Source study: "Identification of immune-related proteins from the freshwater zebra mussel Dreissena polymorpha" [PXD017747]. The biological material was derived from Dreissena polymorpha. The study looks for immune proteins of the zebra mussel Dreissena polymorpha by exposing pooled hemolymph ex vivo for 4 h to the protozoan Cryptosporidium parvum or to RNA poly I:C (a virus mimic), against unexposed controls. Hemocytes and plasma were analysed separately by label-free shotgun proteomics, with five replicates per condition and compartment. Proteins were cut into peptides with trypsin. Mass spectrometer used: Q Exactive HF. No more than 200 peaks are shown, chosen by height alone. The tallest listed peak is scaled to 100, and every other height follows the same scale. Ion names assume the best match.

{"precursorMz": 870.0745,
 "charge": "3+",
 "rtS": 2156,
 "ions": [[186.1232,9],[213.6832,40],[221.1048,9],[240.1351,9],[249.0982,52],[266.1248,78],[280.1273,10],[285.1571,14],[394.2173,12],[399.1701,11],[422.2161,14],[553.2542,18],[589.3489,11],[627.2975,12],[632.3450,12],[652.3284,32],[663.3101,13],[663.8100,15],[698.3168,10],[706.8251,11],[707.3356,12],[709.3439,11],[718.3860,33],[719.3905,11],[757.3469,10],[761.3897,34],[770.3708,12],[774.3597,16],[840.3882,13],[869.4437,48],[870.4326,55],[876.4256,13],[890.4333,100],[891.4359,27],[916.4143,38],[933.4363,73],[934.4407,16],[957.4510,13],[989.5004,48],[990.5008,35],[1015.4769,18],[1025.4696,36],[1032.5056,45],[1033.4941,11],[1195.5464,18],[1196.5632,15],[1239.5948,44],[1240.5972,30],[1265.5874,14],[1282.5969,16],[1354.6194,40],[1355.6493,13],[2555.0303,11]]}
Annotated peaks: y(5) = 632.3450, y(6) +E = 761.3897, y(7) +D = 876.4256, y(8) +G = 933.4363, y(9) +V = 1032.5056, y(10) +Y = 1195.5464, b(2) +HQ = 266.1248, b(4) +GV = 422.2161, b(5) +M = 553.2542, b(6) +V = 652.3284, b(7) +G = 709.3439, b(8) +M = 840.3882, b(12)^2+ = 627.2975, b(13)^2+ +C(cam) = 707.3356, y(8)-NH3 = 916.4143, y(9)-NH3 = 1015.4769, b(2)-NH3 = 249.0982, b(13)-H2O^2+ = 698.3168, a(4) = 394.2173, int(QGV) = 285.1571, y(8) isotope = 934.4407
Proposed peptides:
1) HQGVMVGMGLKDC(cam)YVGDEAQSK(carb)R, probability 0.85
2) anything else, probability 0.15
Mods: carbamidomethylation on C13 and carbamylation on K22
Chemical formula: C107H174N34O36S3
Mass error: +0.9 ppm
Matched intensity: 41%
Bond coverage: 13 of 22
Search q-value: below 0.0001
Source protein: Actin (DPMN_090914, A0A9D4L0N4)
Residues: 41-63
Taxon: Dreissena polymorpha
Precursor neutral mass: 2607.202 Da